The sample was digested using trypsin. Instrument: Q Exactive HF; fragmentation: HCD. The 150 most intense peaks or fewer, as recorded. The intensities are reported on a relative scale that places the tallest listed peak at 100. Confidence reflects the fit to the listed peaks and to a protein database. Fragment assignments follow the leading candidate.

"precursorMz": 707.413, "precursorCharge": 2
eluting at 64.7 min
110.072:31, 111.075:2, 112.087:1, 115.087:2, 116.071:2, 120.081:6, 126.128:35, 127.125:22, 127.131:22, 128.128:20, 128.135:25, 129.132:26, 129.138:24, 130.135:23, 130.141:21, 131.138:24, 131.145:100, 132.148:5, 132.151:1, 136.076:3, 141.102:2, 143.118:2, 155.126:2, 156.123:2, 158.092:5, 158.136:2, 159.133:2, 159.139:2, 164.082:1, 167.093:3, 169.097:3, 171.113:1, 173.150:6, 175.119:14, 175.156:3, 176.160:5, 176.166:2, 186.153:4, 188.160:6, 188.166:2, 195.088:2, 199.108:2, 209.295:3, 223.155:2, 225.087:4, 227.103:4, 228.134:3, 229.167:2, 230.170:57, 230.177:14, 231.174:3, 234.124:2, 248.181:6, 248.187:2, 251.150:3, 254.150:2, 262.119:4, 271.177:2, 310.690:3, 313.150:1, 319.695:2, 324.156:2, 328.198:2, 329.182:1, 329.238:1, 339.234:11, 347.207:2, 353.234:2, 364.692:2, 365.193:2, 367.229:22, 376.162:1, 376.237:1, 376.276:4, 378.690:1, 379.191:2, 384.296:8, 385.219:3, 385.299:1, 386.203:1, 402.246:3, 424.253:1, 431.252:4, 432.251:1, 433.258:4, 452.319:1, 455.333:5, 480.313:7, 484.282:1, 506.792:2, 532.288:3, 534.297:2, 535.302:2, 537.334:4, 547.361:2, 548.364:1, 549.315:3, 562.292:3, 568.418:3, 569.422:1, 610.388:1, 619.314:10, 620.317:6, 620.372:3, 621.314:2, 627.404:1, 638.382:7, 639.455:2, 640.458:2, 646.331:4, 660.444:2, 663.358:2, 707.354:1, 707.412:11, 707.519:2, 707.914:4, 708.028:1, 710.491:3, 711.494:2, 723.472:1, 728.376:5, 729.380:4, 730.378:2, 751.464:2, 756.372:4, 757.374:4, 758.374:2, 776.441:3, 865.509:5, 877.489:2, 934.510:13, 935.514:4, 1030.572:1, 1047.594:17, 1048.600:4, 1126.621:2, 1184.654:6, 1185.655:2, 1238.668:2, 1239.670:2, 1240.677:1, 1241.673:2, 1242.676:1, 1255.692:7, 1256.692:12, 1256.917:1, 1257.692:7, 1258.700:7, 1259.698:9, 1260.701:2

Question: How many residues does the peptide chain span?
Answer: It has 11 residues.

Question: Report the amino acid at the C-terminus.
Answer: Residue: arginine (R).

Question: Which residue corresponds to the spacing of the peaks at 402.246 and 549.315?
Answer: The step is 147.069; phenylalanine (F) has residue mass 147.068 and matches it.

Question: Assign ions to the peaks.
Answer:
y1 +R	175.119
y4 +GGI	402.246
y5 +F	549.315
y6 +N	663.358
y7 +L	776.441
y8 +T	877.489
y9 +G	934.510
y10 +L	1047.594
b1 +[+229.1629]-H	367.229
b2 +L	480.313
b3 +G	537.334
b4 +T	638.382
b5 +L	751.464
b5(2+)	376.237
b6 +N	865.509
b6(2+)	433.258
b7(2+) +F	506.792
b9 +GG	1126.621
y1-NH3	158.092
y2-NH3	271.177
y3-NH3	328.198
y4-NH3	385.219
y5-NH3	532.288
y6-NH3	646.331
y10-NH3	1030.572
b4-H2O	620.372
b6-H2O(2+)	424.253
a1	339.234
a2	452.319
a4	610.388
a5	723.472
p(2+)	707.412
int. GGI	228.134
int. FGG	262.119
int. TLN	329.182
int. NFGG	376.162
int. GTLN	386.203
immonium H	110.072
immonium R-NH3	112.087
immonium F	120.081
intact tag	230.170
reporter	126.128
reporter	127.125
reporter	127.131
reporter	128.128
reporter	128.135
reporter	129.132
reporter	129.138
reporter	130.135
reporter	130.141
reporter	131.138
reporter	131.145
immonium H isotope	111.075
reporter isotope	132.148
intact tag isotope	231.174
p(2+) isotope	707.914
y9 isotope	935.514
y10 isotope	1048.600

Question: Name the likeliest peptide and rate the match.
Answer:
  [+229.1629]-HLGTLNFGGIR (99%)

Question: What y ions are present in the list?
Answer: y1, y4, y5, y6, y7, y8, y9 and y10.

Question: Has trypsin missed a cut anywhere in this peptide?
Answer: Count: 0.